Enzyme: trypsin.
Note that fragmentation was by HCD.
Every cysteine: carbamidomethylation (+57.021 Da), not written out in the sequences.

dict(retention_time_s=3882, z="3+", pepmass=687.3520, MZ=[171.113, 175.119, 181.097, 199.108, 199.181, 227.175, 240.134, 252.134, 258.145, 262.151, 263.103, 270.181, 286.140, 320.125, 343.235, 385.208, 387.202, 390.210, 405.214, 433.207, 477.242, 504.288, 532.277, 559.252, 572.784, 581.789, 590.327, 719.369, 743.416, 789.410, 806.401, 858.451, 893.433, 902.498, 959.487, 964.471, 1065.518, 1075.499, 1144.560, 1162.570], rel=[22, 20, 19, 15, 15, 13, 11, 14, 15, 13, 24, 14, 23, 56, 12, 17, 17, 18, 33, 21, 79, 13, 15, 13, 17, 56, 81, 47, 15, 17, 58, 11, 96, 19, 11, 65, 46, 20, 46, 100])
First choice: IIILDEADSMTDGAQQALR
ID confidence: more likely than not
Measured neutral mass: 2059.034 Da
Fragment annotation: 175.12 y1+ | 199.18 a2+ | 227.18 b2+ | 743.42 y7+ | 858.45 y8+ | 959.49 y9+